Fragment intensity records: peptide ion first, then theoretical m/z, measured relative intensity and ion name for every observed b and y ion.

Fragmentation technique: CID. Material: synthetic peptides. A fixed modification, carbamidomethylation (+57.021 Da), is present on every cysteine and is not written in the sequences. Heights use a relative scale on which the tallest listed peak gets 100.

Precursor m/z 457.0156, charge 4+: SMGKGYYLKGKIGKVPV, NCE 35
Masse 536.3275 Int. 100 [y15+++]
Masse 580.0076 Int. 22 [y16+++]
Masse 569.9920 Int. 13 [b16+++]
Masse 711.4294 Int. 9 [y13++]
Masse 607.3235 Int. 7 [b11++]
Masse 519.8553 Int. 6 [y10++]
Masse 399.2658 Int. 6 [y8++]
Masse 215.1390 Int. 6 [y2]
Masse 499.3239 Int. 5 [y5]
Masse 601.3870 Int. 4 [y11++]
Masse 517.3203 Int. 4 [y14+++]
Masse 442.3024 Int. 3 [y4]
Masse 442.9128 Int. 3 [b12+++]
Masse 306.7076 Int. 3 [y6++]
Masse 219.0798 Int. 3 [b2]
Masse 797.5244 Int. 2 [y8]
Masse 401.2604 Int. 2 [y11+++]
Masse 612.4079 Int. 2 [y6]
Masse 543.2761 Int. 1 [b10++]
Masse 514.7653 Int. 1 [b9++]
Masse 474.6220 Int. 1 [y13+++]
Masse 394.1758 Int. 1 [b7++]
Masse 405.2181 Int. 1 [b11+++]
Masse 805.9580 Int. 1 [b15++]
Masse 624.2810 Int. 1 [b6]
Masse 346.9060 Int. 1 [y10+++]
Masse 404.1962 Int. 1 [b4]
Masse 504.6183 Int. 1 [b14+++]
Masse 314.2074 Int. 1 [y3]
Masse 231.1125 Int. 1 [b5++]
Masse 370.7551 Int. 1 [y7++]
Masse 787.3444 Int. 1 [b7]
Masse 900.4284 Int. 1 [b8]
Masse 309.2113 Int. 1 [y9+++]
Masse 461.2177 Int. 1 [b5]
Masse 276.1013 Int. 1 [b3]
Masse 756.4238 Int. 1 [b14++]
Masse 1028.5233 Int. 1 [b9]
Masse 461.9200 Int. 1 [b13+++]
Masse 803.9876 Int. 1 [y15++]
Masse 775.4769 Int. 1 [y14++]
Masse 740.5029 Int. 1 [y7]
Masse 692.3763 Int. 1 [b13++]
Masse 202.6017 Int. 1 [b4++]
Masse 925.6193 Int. 1 [y9]
Masse 250.1656 Int. 1 [y5++]
Masse 854.4844 Int. 1 [b16++]
Masse 266.5130 Int. 1 [y8+++]
Masse 869.5079 Int. 1 [y16++]
Masse 343.5126 Int. 1 [b9+++]

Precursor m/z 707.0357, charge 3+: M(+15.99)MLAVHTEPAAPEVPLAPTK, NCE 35
Masse 584.7781 Int. 100 [b11++]
Masse 476.2791 Int. 94 [y9++]
Masse 951.5510 Int. 92 [y9]
Masse 1168.5490 Int. 54 [b11]
Masse 626.3872 Int. 52 [y6]
Masse 595.8426 Int. 35 [y12++]
Masse 549.2595 Int. 27 [b10++]
Masse 697.8258 Int. 23 [b13++]
Masse 747.3600 Int. 23 [b14++]
Masse 929.4219 Int. 22 [b8]
Masse 511.7977 Int. 16 [y10++]
Masse 699.3317 Int. 15 [b6]
Masse 887.9470 Int. 13 [b17++]
Masse 1097.5118 Int. 11 [b10]
Masse 725.4556 Int. 11 [y7]
Masse 345.2133 Int. 10 [y3]
Masse 1022.5881 Int. 9 [y10]
Masse 864.4700 Int. 7 [y17++]
Masse 800.3793 Int. 6 [b7]
Masse 854.4982 Int. 6 [y8]
Masse 633.3045 Int. 5 [b12++]
Masse 828.9514 Int. 5 [y16++]
Masse 513.7410 Int. 5 [b9++]
Masse 416.2504 Int. 4 [y4]
Masse 986.9972 Int. 4 [b19++]
Masse 392.1672 Int. 3 [b3]
Masse 313.6972 Int. 3 [y6++]
Masse 779.4172 Int. 3 [y15++]
Masse 936.4733 Int. 3 [b18++]
Masse 562.2728 Int. 3 [b5]
Masse 529.3344 Int. 2 [y5]
Masse 1190.6780 Int. 2 [y12]
Masse 660.3639 Int. 2 [y13++]
Masse 1093.6252 Int. 2 [y11]
Masse 547.3162 Int. 2 [y11++]
Masse 279.0832 Int. 1 [b2]
Masse 1493.7126 Int. 1 [b14]
Masse 400.6933 Int. 1 [b7++]
Masse 1026.4747 Int. 1 [b9]
Masse 363.2314 Int. 1 [y7++]
Masse 427.7527 Int. 1 [y8++]
Masse 248.1605 Int. 1 [y2]
Masse 463.2043 Int. 1 [b4]
Masse 1319.7206 Int. 1 [y13]
Masse 265.1708 Int. 1 [y5++]
Masse 1590.7655 Int. 1 [b15]
Masse 1265.6017 Int. 1 [b12]

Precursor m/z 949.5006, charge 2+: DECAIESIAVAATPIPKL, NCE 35
Masse 668.4341 Int. 100 [y6]
Masse 357.2496 Int. 81 [y3]
Masse 1331.6147 Int. 59 [b13]
Masse 567.3865 Int. 55 [y5]
Masse 810.5084 Int. 51 [y8]
Masse 1230.5671 Int. 49 [b12]
Masse 805.3033 Int. 36 [b7]
Masse 1541.7516 Int. 35 [b15]
Masse 1159.5299 Int. 32 [b11]
Masse 909.5768 Int. 30 [y9]
Masse 980.6139 Int. 29 [y10]
Masse 1088.4928 Int. 28 [b10]
Masse 918.3873 Int. 28 [b8]
Masse 739.4713 Int. 27 [y7]
Masse 883.9533 Int. 20 [b17++]
Masse 989.4244 Int. 17 [b9]
Masse 827.4658 Int. 16 [y16++]
Masse 589.2286 Int. 11 [b5]
Masse 1180.7300 Int. 10 [y12]
Masse 1309.7726 Int. 10 [y13]
Masse 891.9871 Int. 9 [y17++]
Masse 718.2712 Int. 8 [b6]
Masse 1093.6980 Int. 8 [y11]
Masse 747.4505 Int. 4 [y15++]
Masse 655.3900 Int. 3 [y13++]
Masse 476.1446 Int. 2 [b4]
Masse 1422.8567 Int. 2 [y14]
Masse 470.3337 Int. 2 [y4]
Masse 1493.8938 Int. 1 [y15]
Masse 1638.8043 Int. 1 [b16]
Masse 455.2920 Int. 1 [y9++]
Masse 405.1075 Int. 1 [b3]
Masse 1428.6675 Int. 1 [b14]
Masse 547.3526 Int. 1 [y11++]
Masse 260.1969 Int. 1 [y2]

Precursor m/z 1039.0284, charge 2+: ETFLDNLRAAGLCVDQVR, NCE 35
Masse 736.3936 Int. 100 [y13++]
Masse 1675.8108 Int. 36 [b15]
Masse 402.2459 Int. 35 [y3]
Masse 974.5071 Int. 34 [y17++]
Masse 1017.5146 Int. 20 [y9]
Masse 1088.5518 Int. 17 [y10]
Masse 946.4775 Int. 14 [y8]
Masse 776.3719 Int. 7 [y6]
Masse 1902.9379 Int. 6 [b17]
Masse 989.5051 Int. 6 [b8]
Masse 923.9833 Int. 4 [y16++]
Masse 1301.6848 Int. 4 [b12]
Masse 1131.5793 Int. 4 [b10]
Masse 850.4490 Int. 3 [y15++]
Masse 889.4560 Int. 3 [y7]
Masse 793.9070 Int. 3 [y14++]
Masse 1560.7839 Int. 3 [b14]
Masse 679.3721 Int. 3 [y12++]
Masse 1188.6007 Int. 3 [b11]
Masse 517.2729 Int. 2 [y4]
Masse 616.3413 Int. 2 [y5]
Masse 780.8956 Int. 2 [b14++]
Masse 1803.8694 Int. 2 [b16]
Masse 566.2933 Int. 2 [b10++]
Masse 1461.7155 Int. 2 [b13]
Masse 833.4039 Int. 1 [b7]
Masse 1060.5422 Int. 1 [b9]
Masse 509.2609 Int. 1 [y9++]
Masse 606.2770 Int. 1 [b5]
Masse 622.8300 Int. 1 [y11++]
Masse 1357.7369 Int. 1 [y12]
Masse 902.4384 Int. 1 [b16++]
Masse 651.3461 Int. 1 [b12++]
Masse 720.3199 Int. 1 [b6]
Masse 1471.7798 Int. 1 [y13]
Masse 1586.8068 Int. 1 [y14]
Masse 731.3614 Int. 1 [b13++]
Masse 491.2500 Int. 1 [b4]
Masse 378.1660 Int. 1 [b3]
Masse 1244.6528 Int. 1 [y11]

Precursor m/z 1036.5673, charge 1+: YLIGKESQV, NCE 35
Masse 919.4883 Int. 100 [b8]
Masse 704.3978 Int. 55 [b6]
Masse 647.3359 Int. 42 [y6]
Masse 760.4199 Int. 40 [y7]
Masse 791.4298 Int. 32 [b7]
Masse 575.3552 Int. 18 [b5]
Masse 590.3144 Int. 10 [y5]
Masse 390.2387 Int. 6 [b3]
Masse 447.2602 Int. 5 [b4]
Masse 873.5040 Int. 4 [y8]
Masse 462.2195 Int. 1 [y4]
Masse 333.1768 Int. 1 [y3]

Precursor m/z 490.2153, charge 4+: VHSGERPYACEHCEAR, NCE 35
Masse 237.1346 Int. 100 [b2]
Masse 545.5648 Int. 84 [y13+++]
Masse 481.1844 Int. 80 [y7++]
Masse 535.2293 Int. 46 [y4]
Masse 246.1561 Int. 37 [y2]
Masse 646.7610 Int. 28 [y10++]
Masse 571.5683 Int. 24 [b14+++]
Masse 620.2618 Int. 17 [y15+++]
Masse 336.6477 Int. 17 [y5++]
Masse 324.1666 Int. 16 [b3]
Masse 463.7276 Int. 15 [b8++]
Masse 375.1987 Int. 11 [y3]
Masse 672.2882 Int. 9 [y5]
Masse 475.2106 Int. 8 [b12+++]
Masse 643.7828 Int. 8 [b11++]
Masse 595.2474 Int. 8 [b15+++]
Masse 333.6695 Int. 7 [b6++]
Masse 268.1183 Int. 7 [y4++]
Masse 516.7029 Int. 6 [y8++]
Masse 431.5097 Int. 5 [y10+++]
Masse 526.5576 Int. 4 [y12+++]
Masse 598.2346 Int. 4 [y9++]
Masse 712.3122 Int. 3 [b12++]
Masse 175.1190 Int. 3 [y1]
Masse 579.2615 Int. 3 [b10++]
Masse 381.1881 Int. 3 [b4]
Masse 861.3596 Int. 3 [y14++]
Masse 499.2462 Int. 2 [b9++]
Masse 801.3308 Int. 2 [y6]
Masse 429.5243 Int. 2 [b11+++]
Masse 1032.3986 Int. 2 [y8]
Masse 401.1690 Int. 2 [y6++]
Masse 510.2307 Int. 2 [b5]
Masse 191.0977 Int. 2 [b4++]
Masse 666.3318 Int. 2 [b6]
Masse 817.8436 Int. 1 [y13++]
Masse 382.1959 Int. 1 [b7++]
Masse 961.3615 Int. 1 [y7]
Masse 386.5101 Int. 1 [b10+++]
Masse 763.3846 Int. 1 [b7]
Masse 255.1330 Int. 1 [b7+++]
Masse 267.7818 Int. 1 [y6+++]
Masse 724.8115 Int. 1 [y11++]
Masse 309.4875 Int. 1 [b8+++]
Masse 1286.5582 Int. 1 [b11]
Masse 1292.5146 Int. 1 [y10]
Masse 997.4850 Int. 1 [b9]
Masse 321.1253 Int. 1 [y7+++]
Masse 926.4479 Int. 1 [b8]

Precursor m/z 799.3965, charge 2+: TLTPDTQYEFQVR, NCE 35
Masse 641.8068 Int. 100 [y10++]
Masse 692.3306 Int. 78 [y11++]
Masse 1282.6062 Int. 26 [y10]
Masse 841.4203 Int. 9 [y6]
Masse 549.3143 Int. 6 [y4]
Masse 1070.5265 Int. 5 [y8]
Masse 678.3569 Int. 5 [y5]
Masse 1383.6539 Int. 4 [y11]
Masse 969.4789 Int. 4 [y7]
Masse 316.1867 Int. 3 [b3]
Masse 402.2459 Int. 2 [y3]
Masse 1185.5535 Int. 2 [y9]
Masse 1049.4786 Int. 1 [b9]
Masse 1423.6740 Int. 1 [b12]
Masse 1196.5470 Int. 1 [b10]
Masse 274.1874 Int. 1 [y2]
Masse 535.7669 Int. 1 [y8++]
Masse 920.4360 Int. 1 [b8]
Masse 757.3727 Int. 1 [b7]
Masse 1324.6056 Int. 1 [b11]
Masse 593.2804 Int. 1 [y9++]
Masse 629.3141 Int. 1 [b6]
Masse 528.2664 Int. 1 [b5]
Masse 748.8726 Int. 1 [y12++]
Masse 485.2431 Int. 1 [y7++]
Masse 421.2138 Int. 1 [y6++]
Masse 413.2395 Int. 1 [b4]

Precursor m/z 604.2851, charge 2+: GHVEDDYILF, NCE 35
Masse 521.7457 Int. 100 [b9++]
Masse 929.4000 Int. 62 [b8]
Masse 1042.4840 Int. 28 [b9]
Masse 279.1703 Int. 17 [y2]
Masse 465.2036 Int. 13 [b8++]
Masse 816.3159 Int. 5 [b7]
Masse 392.2544 Int. 1 [y3]
Masse 653.2526 Int. 1 [b6]
Masse 423.1987 Int. 1 [b4]
Masse 555.3177 Int. 1 [y4]
Masse 538.2256 Int. 1 [b5]
Masse 785.3716 Int. 1 [y6]
Masse 670.3447 Int. 1 [y5]
Masse 914.4142 Int. 1 [y7]
Masse 1013.4826 Int. 1 [y8]
Masse 195.0876 Int. 1 [b2]
Masse 294.1561 Int. 1 [b3]
Masse 327.1299 Int. 1 [b6++]

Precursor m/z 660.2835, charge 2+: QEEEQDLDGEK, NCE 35
Masse 676.3148 Int. 100 [y6]
Masse 804.3734 Int. 63 [y7]
Masse 448.2038 Int. 60 [y4]
Masse 333.1768 Int. 41 [y3]
Masse 561.2878 Int. 38 [y5]
Masse 933.4160 Int. 32 [y8]
Masse 1062.4586 Int. 24 [y9]
Masse 759.2792 Int. 19 [b6]
Masse 644.2522 Int. 18 [b5]
Masse 258.1085 Int. 14 [b2]
Masse 387.1510 Int. 12 [b3]
Masse 531.7329 Int. 12 [y9++]
Masse 1173.4542 Int. 10 [b10]
Masse 987.3901 Int. 10 [b8]
Masse 596.2542 Int. 9 [y10++]
Masse 516.1936 Int. 9 [b4]
Masse 1044.4116 Int. 6 [b9]
Masse 467.2116 Int. 6 [y8++]
Masse 872.3632 Int. 4 [b7]
Masse 276.1554 Int. 4 [y2]
Masse 1191.5012 Int. 3 [y10]
Masse 402.6903 Int. 3 [y7++]
Masse 338.6610 Int. 1 [y6++]
Masse 281.1476 Int. 1 [y5++]

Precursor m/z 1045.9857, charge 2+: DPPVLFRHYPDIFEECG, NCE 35
Masse 988.4722 Int. 100 [y16++]
Masse 966.3873 Int. 4 [y8]
Masse 1125.5840 Int. 2 [b9]
Masse 928.4543 Int. 2 [b15++]
Masse 1222.6367 Int. 2 [b10]
Masse 939.9458 Int. 1 [y15++]
Masse 1008.4697 Int. 1 [b16++]
Masse 754.3076 Int. 1 [y6]
Masse 863.9330 Int. 1 [b14++]
Masse 1129.4507 Int. 1 [y9]
Masse 1337.6637 Int. 1 [b11]
Masse 641.2236 Int. 1 [y5]
Masse 1450.7478 Int. 1 [b12]
Masse 962.5207 Int. 1 [b8]
Masse 1266.5095 Int. 1 [y10]
Masse 891.4194 Int. 1 [y14++]
Masse 1422.6107 Int. 1 [y11]
Masse 799.4117 Int. 1 [b13++]
Masse 1569.6791 Int. 1 [y12]
Masse 1781.8315 Int. 1 [y14]
Masse 611.8220 Int. 1 [b10++]
Masse 669.3355 Int. 1 [b11++]
Masse 669.3607 Int. 1 [b6]
Masse 1682.7632 Int. 1 [y13]
Masse 841.8852 Int. 1 [y13++]
Masse 725.8775 Int. 1 [b12++]
Masse 711.8090 Int. 1 [y11++]
Masse 825.4617 Int. 1 [b7]
Masse 1597.8162 Int. 1 [b13]
Masse 785.3432 Int. 1 [y12++]
Masse 494.1552 Int. 1 [y4]
Masse 522.2922 Int. 1 [b5]
Masse 365.1125 Int. 1 [y3]
Masse 563.2957 Int. 1 [b9++]
Masse 869.3345 Int. 1 [y7]
Masse 409.2082 Int. 1 [b4]
Masse 1878.8843 Int. 1 [y15]
Masse 1726.8588 Int. 1 [b14]
Masse 310.1397 Int. 1 [b3]
Masse 1855.9014 Int. 1 [b15]
Masse 481.7640 Int. 1 [b8++]

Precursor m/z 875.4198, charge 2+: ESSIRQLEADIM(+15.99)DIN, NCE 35
Masse 809.3931 Int. 100 [b14++]
Masse 752.8510 Int. 82 [b13++]
Masse 1014.5214 Int. 36 [b9]
Masse 943.4843 Int. 33 [b8]
Masse 1242.6324 Int. 31 [b11]
Masse 814.4418 Int. 24 [b7]
Masse 1129.5483 Int. 21 [b10]
Masse 695.3376 Int. 12 [b12++]
Masse 1389.6678 Int. 8 [b12]
Masse 807.3553 Int. 8 [y7]
Masse 936.3979 Int. 8 [y8]
Masse 508.2072 Int. 6 [y4]
Masse 701.3577 Int. 6 [b6]
Masse 621.2913 Int. 6 [y5]
Masse 736.3182 Int. 6 [y6]
Masse 573.2991 Int. 5 [b5]
Masse 810.8985 Int. 5 [y14++]
Masse 1333.6416 Int. 3 [y11]
Masse 1504.6948 Int. 3 [b13]
Masse 1177.5405 Int. 3 [y10]
Masse 1049.4819 Int. 2 [y9]
Masse 767.3825 Int. 2 [y13++]
Masse 361.1718 Int. 1 [y3]
Masse 565.2778 Int. 1 [b10++]
Masse 417.1980 Int. 1 [b4]
Masse 723.8665 Int. 1 [y12++]
Masse 472.2458 Int. 1 [b8++]
Masse 667.3245 Int. 1 [y11++]
Masse 304.1139 Int. 1 [b3]
Masse 1446.7257 Int. 1 [y12]
Masse 407.7245 Int. 1 [b7++]
Masse 1617.7788 Int. 1 [b14]
Masse 246.1448 Int. 1 [y2]
Masse 1620.7898 Int. 1 [y14]

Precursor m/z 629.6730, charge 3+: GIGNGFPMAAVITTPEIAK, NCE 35
Masse 858.9531 Int. 100 [y17++]
Masse 759.4247 Int. 87 [y7]
Masse 671.3760 Int. 61 [y13++]
Masse 872.5088 Int. 51 [y8]
Masse 916.4346 Int. 44 [b10]
Masse 1015.5030 Int. 43 [b11]
Masse 557.3293 Int. 38 [y5]
Masse 658.3770 Int. 27 [y6]
Masse 773.4209 Int. 27 [y15++]
Masse 915.4951 Int. 26 [y18++]
Masse 546.2671 Int. 21 [b6]
Masse 830.4424 Int. 20 [y16++]
Masse 744.9102 Int. 17 [y14++]
Masse 460.2766 Int. 16 [y4]
Masse 342.1772 Int. 15 [b4]
Masse 774.3604 Int. 13 [b8]
Masse 845.3975 Int. 11 [b9]
Masse 399.1987 Int. 8 [b5]
Masse 331.2340 Int. 7 [y3]
Masse 218.1499 Int. 7 [y2]
Masse 436.7580 Int. 7 [y8++]
Masse 228.1343 Int. 7 [b3]
Masse 971.5771 Int. 6 [y9]
Masse 643.3198 Int. 5 [b7]
Masse 1042.6143 Int. 5 [y10]
Masse 486.2922 Int. 5 [y9++]
Masse 1128.5870 Int. 4 [b12]
Masse 279.1683 Int. 3 [y5++]
Masse 1113.6514 Int. 3 [y11]
Masse 380.2160 Int. 2 [y7++]
Masse 1229.6348 Int. 1 [b13]
Masse 1341.7446 Int. 1 [y13]
Masse 1244.6919 Int. 1 [y12]
Masse 1330.6824 Int. 1 [b14]

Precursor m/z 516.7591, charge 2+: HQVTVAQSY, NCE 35
Masse 426.2221 Int. 100 [b8++]
Masse 764.4050 Int. 87 [b7]
Masse 269.1132 Int. 55 [y2]
Masse 182.0812 Int. 46 [y1]
Masse 851.4370 Int. 37 [b8]
Masse 565.3093 Int. 35 [b5]
Masse 468.2089 Int. 27 [y4]
Masse 636.3464 Int. 26 [b6]
Masse 668.3250 Int. 18 [y6]
Masse 397.1718 Int. 15 [y3]
Masse 382.7061 Int. 15 [b7++]
Masse 466.2408 Int. 11 [b4]
Masse 365.1932 Int. 6 [b3]
Masse 567.2773 Int. 5 [y5]
Masse 318.6768 Int. 4 [b6++]
Masse 283.1583 Int. 1 [b5++]
Masse 266.1248 Int. 1 [b2]
Masse 895.4520 Int. 1 [y8]
Masse 767.3934 Int. 1 [y7]

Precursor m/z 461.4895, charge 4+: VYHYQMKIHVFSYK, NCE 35
Masse 527.6063 Int. 100 [y12+++]
Masse 581.9607 Int. 62 [y13+++]
Masse 600.8028 Int. 22 [b9++]
Masse 481.9200 Int. 10 [y11+++]
Masse 544.2766 Int. 10 [y4]
Masse 722.3763 Int. 7 [y11++]
Masse 397.2082 Int. 6 [y3]
Masse 400.1979 Int. 5 [b3]
Masse 576.8154 Int. 5 [y9++]
Masse 433.8937 Int. 4 [b10+++]
Masse 650.3370 Int. 4 [b10++]
Masse 400.8709 Int. 4 [b9+++]
Masse 322.1761 Int. 3 [y5++]
Masse 263.1390 Int. 3 [b2]
Masse 447.2476 Int. 3 [y7++]
Masse 767.3872 Int. 2 [b12++]
Masse 511.2951 Int. 2 [y8++]
Masse 511.9272 Int. 2 [b12+++]
Masse 643.3450 Int. 2 [y5]
Masse 482.9165 Int. 2 [b11+++]
Masse 390.7056 Int. 2 [y6++]
Masse 566.2817 Int. 1 [b13+++]
Masse 427.5655 Int. 1 [y10+++]
Masse 640.8446 Int. 1 [y10++]
Masse 780.4039 Int. 1 [y6]
Masse 822.3604 Int. 1 [b6]
Masse 563.2612 Int. 1 [b4]
Masse 310.1761 Int. 1 [y2]
Masse 272.6419 Int. 1 [y4++]
Masse 790.9058 Int. 1 [y12++]
Masse 346.1635 Int. 1 [b5++]
Masse 147.1128 Int. 1 [y1]
Masse 893.4880 Int. 1 [y7]
Masse 200.6026 Int. 1 [b3++]
Masse 691.3198 Int. 1 [b5]
Masse 384.8793 Int. 1 [y9+++]
Masse 199.1077 Int. 1 [y3++]
Masse 341.1992 Int. 1 [y8+++]
Masse 298.5008 Int. 1 [y7+++]
Masse 317.4900 Int. 1 [b7+++]
Masse 848.9189 Int. 1 [b13++]
Masse 282.1343 Int. 1 [b4++]
Masse 1021.5829 Int. 1 [y8]
Masse 1200.5983 Int. 1 [b9]
Masse 1152.6234 Int. 1 [y9]